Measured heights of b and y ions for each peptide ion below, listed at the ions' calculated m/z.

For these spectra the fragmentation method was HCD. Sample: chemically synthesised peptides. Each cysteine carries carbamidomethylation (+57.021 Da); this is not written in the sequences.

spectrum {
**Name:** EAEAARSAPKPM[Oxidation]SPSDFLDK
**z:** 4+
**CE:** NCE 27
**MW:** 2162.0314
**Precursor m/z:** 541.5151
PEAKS
* [611.977, 100] [y17+++]
* [654.991, 68] [y18+++]
* [689.340, 57] [y12++]
* [588.298, 52] [y16+++]
* [564.619, 15] [y15+++]
* [576.766, 15] [y10++]
* [678.670, 13] [y19+++]
* [411.206, 10] [y7++]
* [768.374, 10] [y14++]
* [522.292, 9] [y4]
* [637.319, 8] [y5]
* [821.404, 8] [y7]
* [201.087, 7] [b2]
* [724.351, 6] [y6]
* [262.140, 5] [y2]
* [459.895, 5] [y12+++]
* [147.113, 4] [y1]
* [375.224, 4] [y3]
* [1152.524, 4] [y10]
* [261.650, 2] [y4++]
* [640.813, 2] [y11++]
* [724.858, 2] [y13++]
* [908.436, 2] [y8]
}

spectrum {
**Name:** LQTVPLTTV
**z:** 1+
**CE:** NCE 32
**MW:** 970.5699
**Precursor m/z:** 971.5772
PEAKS
* [530.318, 100] [y5]
* [343.198, 71] [b3]
* [320.182, 16] [y3]
* [442.266, 15] [b4]
* [629.387, 10] [y6]
* [219.134, 4] [y2]
* [539.319, 4] [b5]
* [242.150, 3] [b2]
* [433.266, 2] [y4]
* [652.403, 2] [b6]
* [753.451, 2] [b7]
* [854.498, 2] [b8]
}

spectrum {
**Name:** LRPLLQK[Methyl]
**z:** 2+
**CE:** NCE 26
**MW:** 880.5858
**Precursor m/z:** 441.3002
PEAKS
* [612.408, 100] [y5]
* [721.472, 59] [b6]
* [161.128, 50] [y1]
* [593.413, 37] [b5]
* [270.192, 31] [b2]
* [480.329, 12] [b4]
* [306.708, 10] [y5++]
* [289.187, 9] [y2]
* [384.758, 9] [y6++]
* [361.240, 5] [b6++]
}

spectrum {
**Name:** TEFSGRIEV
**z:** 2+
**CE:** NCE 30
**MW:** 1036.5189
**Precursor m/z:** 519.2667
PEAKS
* [807.436, 100] [y7]
* [231.098, 59] [b2]
* [660.367, 38] [y6]
* [573.336, 11] [y5]
* [118.086, 9] [y1]
* [404.222, 5] [y7++]
* [936.479, 5] [y8]
* [378.166, 4] [b3]
* [516.314, 3] [y4]
* [791.405, 3] [b7]
* [920.447, 3] [b8]
}

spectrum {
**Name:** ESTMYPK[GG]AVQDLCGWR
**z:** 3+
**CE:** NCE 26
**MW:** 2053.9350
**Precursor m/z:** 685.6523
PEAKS
* [722.362, 100] [y11++]
* [803.893, 34] [y12++]
* [934.420, 20] [y7]
* [806.361, 16] [y6]
* [578.250, 13] [y4]
* [691.334, 7] [y5]
* [1033.488, 6] [y8]
* [175.119, 4] [y1]
* [418.220, 4] [y3]
* [869.414, 4] [y13++]
* [919.937, 4] [y14++]
* [1104.526, 4] [y9]
* [217.082, 3] [b2]
* [318.130, 3] [b3]
* [467.714, 3] [y7++]
* [673.835, 3] [y10++]
* [449.170, 2] [b4]
* [289.629, 1] [y4++]
* [517.248, 1] [y8++]
}

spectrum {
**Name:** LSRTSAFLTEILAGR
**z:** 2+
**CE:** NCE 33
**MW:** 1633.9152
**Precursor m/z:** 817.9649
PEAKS
* [1106.584, 100] [b10]
* [1278.705, 74] [y12]
* [175.119, 70] [y1]
* [529.346, 64] [y5]
* [1019.588, 61] [y9]
* [357.224, 53] [b3]
* [1177.658, 50] [y11]
* [872.520, 47] [y8]
* [759.436, 44] [y7]
* [1090.625, 35] [y10]
* [761.423, 29] [y14++]
* [416.262, 28] [y4]
* [1332.752, 27] [b12]
* [553.796, 26] [b10++]
* [1219.668, 26] [b11]
* [232.140, 25] [y2]
* [303.178, 23] [y3]
* [545.304, 23] [b5]
* [876.494, 23] [b8]
* [658.388, 21] [y6]
* [1460.811, 21] [b14]
* [763.410, 19] [b7]
* [201.123, 17] [b2]
* [610.338, 15] [b11++]
* [977.541, 13] [b9]
* [1403.789, 12] [b13]
* [717.907, 11] [y13++]
* [489.274, 9] [b9++]
* [616.341, 8] [b6]
}

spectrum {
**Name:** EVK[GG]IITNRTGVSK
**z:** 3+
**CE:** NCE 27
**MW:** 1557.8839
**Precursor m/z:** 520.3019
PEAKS
* [665.894, 100] [y11++]
* [544.825, 96] [y10++]
* [488.283, 78] [y9++]
* [431.741, 35] [y8++]
* [471.256, 13] [b3]
* [862.474, 12] [y8]
* [147.113, 11] [y1]
* [234.145, 11] [y2]
* [229.118, 8] [b2]
* [975.558, 8] [y9]
* [715.428, 7] [y12++]
* [706.896, 5] [b12++]
* [381.217, 4] [y7++]
* [491.282, 4] [y5]
* [761.426, 3] [y7]
* [390.235, 2] [y4]
* [663.380, 2] [b11++]
* [584.340, 1] [b4]
* [613.846, 1] [b10++]
* [647.383, 1] [y6]
* [1088.642, 1] [y10]
}